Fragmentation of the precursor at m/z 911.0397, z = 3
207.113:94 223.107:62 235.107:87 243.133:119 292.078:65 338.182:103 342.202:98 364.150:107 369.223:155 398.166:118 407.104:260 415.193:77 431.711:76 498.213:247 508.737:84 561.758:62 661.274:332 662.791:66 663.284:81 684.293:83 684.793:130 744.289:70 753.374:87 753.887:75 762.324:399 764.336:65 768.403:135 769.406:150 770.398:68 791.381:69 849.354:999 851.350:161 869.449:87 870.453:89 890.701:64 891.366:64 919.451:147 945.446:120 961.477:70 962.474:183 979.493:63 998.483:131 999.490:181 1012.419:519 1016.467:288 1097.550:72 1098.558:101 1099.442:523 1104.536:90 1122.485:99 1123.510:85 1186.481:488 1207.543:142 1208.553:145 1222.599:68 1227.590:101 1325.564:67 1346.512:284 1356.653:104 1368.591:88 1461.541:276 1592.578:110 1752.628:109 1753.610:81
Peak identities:
338.182: y2
498.213: y3
661.274: y4
762.324: y5
849.354: y6
1012.419: y7
1099.442: y8
1186.481: y9
1346.512: y10
1461.541: y11
1592.578: y12
415.193: b3
979.493: b8
398.166: b3-NH3
431.711: b7-H2O++
961.477: b8-H2O
962.474: b8-NH3
561.758: b9-NH3++
684.293: b11-H2O++
684.793: b11-NH3++
292.078: int C(+57.02)M
407.104: int C(+57.02)MD
Plausible peptides:
1. (+43.01)-QDKVQHTVC(+57.02)MDC(+57.02)SSYSTYC(+57.02)YR | 0.98
Modifications: carbamylation on the N-terminus, carbamidomethylation on C9, carbamidomethylation on C12 and carbamidomethylation on C19
Formula: C111H167N33O40S4
Calculated monoisotopic mass: 2730.0931 Da
Precursor mass error: +1.5 ppm
Explained intensity: 56%
Cleavages seen: 13 of 20
Protein match: Ubiquitin carboxyl-terminal hydrolase 3 (USP3, Q9Y6I4)
Precursor neutral mass: 2730.097 Da

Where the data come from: Species sampled: Homo sapiens. Proteolysis: trypsin. Fragmentation type: HCD.